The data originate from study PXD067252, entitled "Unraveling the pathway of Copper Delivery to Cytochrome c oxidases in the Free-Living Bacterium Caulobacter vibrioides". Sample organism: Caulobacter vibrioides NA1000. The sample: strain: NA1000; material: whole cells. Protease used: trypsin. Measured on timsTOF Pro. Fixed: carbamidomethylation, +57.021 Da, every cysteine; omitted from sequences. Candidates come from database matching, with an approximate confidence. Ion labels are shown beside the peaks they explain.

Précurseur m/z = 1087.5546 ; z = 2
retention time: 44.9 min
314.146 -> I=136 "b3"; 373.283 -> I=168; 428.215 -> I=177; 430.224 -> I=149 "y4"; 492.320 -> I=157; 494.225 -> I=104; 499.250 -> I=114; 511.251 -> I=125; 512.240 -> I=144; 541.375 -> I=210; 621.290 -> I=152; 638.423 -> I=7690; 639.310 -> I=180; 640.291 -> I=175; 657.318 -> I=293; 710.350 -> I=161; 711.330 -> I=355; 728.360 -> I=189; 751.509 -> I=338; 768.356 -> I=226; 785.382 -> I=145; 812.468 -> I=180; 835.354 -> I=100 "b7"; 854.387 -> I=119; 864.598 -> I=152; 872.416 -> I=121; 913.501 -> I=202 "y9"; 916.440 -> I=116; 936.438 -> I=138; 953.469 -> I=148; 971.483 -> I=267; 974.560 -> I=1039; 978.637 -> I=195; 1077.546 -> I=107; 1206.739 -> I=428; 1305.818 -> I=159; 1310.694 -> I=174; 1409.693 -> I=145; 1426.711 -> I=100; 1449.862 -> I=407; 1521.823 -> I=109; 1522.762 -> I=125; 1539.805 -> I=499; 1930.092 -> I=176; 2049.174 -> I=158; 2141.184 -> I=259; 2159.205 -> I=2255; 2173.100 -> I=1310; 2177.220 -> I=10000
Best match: NAQTEQYVDLVVDGVIDPAK (weak)
Measured neutral mass: 2173.095 Da